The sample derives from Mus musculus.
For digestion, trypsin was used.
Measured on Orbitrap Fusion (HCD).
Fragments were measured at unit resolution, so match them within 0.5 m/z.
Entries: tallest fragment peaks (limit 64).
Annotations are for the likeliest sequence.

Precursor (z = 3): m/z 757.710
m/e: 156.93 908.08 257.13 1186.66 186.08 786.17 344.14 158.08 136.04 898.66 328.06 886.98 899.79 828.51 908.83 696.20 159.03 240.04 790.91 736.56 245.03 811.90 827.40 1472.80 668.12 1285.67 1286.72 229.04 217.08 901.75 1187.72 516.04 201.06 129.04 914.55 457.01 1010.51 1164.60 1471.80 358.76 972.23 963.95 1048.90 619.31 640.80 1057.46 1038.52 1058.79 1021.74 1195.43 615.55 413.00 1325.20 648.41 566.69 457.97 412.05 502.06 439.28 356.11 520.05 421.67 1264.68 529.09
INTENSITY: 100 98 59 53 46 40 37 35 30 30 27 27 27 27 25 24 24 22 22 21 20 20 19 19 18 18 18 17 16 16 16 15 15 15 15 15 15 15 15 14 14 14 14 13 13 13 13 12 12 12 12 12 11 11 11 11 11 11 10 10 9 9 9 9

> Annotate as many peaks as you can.
619.31: y6; 827.40: y8 +AH; 914.55: y9 +S; 1186.66: y12 +NSA; 1285.67: y13 +V; 1471.80: y14 +W; 736.56: y14++; 786.17: y15++ +V; 908.08: y17++ +PF; 696.20: y20+++ +AAE; 186.08: b2 +NA; 257.13: b3 +A; 328.06: b4 +A; 240.04: b3-NH3; 439.28: b5-H2O; 129.04: y1-H2O or b3++; 229.04: a3 or b5++; 1187.72: y12 isotope; 1286.72: y13 isotope

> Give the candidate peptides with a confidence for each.
NAAAEPFVWVNSASAHSQSVAK (firm)

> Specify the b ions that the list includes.
b2, b3 and b4.

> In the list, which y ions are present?
y6, y8, y9, y12, y13, y14, y15, y17 and y20.